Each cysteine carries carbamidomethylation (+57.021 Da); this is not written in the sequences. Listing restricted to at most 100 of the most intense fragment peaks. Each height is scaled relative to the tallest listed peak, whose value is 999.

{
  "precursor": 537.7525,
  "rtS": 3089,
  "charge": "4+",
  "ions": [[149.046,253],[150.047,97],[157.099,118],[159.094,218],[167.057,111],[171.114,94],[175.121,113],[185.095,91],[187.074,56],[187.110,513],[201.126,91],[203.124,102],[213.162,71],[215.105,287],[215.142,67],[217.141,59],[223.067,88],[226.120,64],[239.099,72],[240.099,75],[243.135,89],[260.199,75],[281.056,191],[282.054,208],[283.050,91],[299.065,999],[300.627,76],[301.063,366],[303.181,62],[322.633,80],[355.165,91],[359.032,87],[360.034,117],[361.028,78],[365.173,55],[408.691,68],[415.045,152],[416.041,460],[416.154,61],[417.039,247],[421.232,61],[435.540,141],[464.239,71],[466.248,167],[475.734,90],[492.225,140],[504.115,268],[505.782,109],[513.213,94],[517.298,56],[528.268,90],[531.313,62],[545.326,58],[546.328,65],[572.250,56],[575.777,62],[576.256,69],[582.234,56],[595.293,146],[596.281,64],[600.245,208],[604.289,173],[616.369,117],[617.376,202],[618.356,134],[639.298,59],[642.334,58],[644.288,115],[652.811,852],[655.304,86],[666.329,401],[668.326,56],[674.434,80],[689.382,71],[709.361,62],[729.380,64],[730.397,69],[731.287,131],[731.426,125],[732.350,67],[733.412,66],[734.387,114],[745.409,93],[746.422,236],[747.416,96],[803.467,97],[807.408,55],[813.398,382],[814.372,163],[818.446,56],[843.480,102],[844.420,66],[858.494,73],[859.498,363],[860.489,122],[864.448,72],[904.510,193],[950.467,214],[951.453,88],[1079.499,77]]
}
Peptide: SPYDHMLPGAEHFAEYAGR 0.99
Mods: none; Calculated monoisotopic mass: 2146.9531 Da; Precursor mass error: +12.9 ppm; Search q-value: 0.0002; Source protein: 3-mercaptopyruvate sulfurtransferase (MPST, P25325); Cleavage: one end was not made by the enzyme; Residues the ladder does not order: S1-P2, Y3-H5, A17-G18
Labelled peaks:
y1 +R: 175.121
y3 +AG: 303.181
y4 +Y: 466.248
y5 +E: 595.293
y6 +A: 666.329
y7 +F: 813.398
y8 +H: 950.467
y8++: 475.734
y9 +E: 1079.499
y10++ +A: 575.777
y11++ +G: 604.289
y12++ +P: 652.811
y12+++: 435.540
y13++ +L: 709.361
y17+++: 655.304
b2 +SP: 185.095
b5 +YDH: 600.245
b5++: 300.627
b6 +M: 731.287
y12-NH3++: 644.288
b5-H2O: 582.234
a2: 157.099
a5: 572.250
int(PGA): 226.120
int(PGAE): 355.165
int(PGAEH): 492.225
int(PYDH): 513.213
int(PGAEHF): 639.298

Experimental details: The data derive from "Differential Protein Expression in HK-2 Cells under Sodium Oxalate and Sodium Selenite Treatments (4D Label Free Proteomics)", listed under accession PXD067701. The sample comes from Homo sapiens. Human proximal tubular HK-2 cells were exposed to sodium oxalate (with sodium selenite also studied) to investigate oxalate-induced injury and ferroptosis by label-free proteomics. These runs hold untreated HK-2 cells and sodium oxalate-treated cells, three replicates each. Recorded for this sample: strain: HK-2; material: cells. For digestion, trypsin was used. The instrument in this experiment was Q Exactive; ions were fragmented by HCD.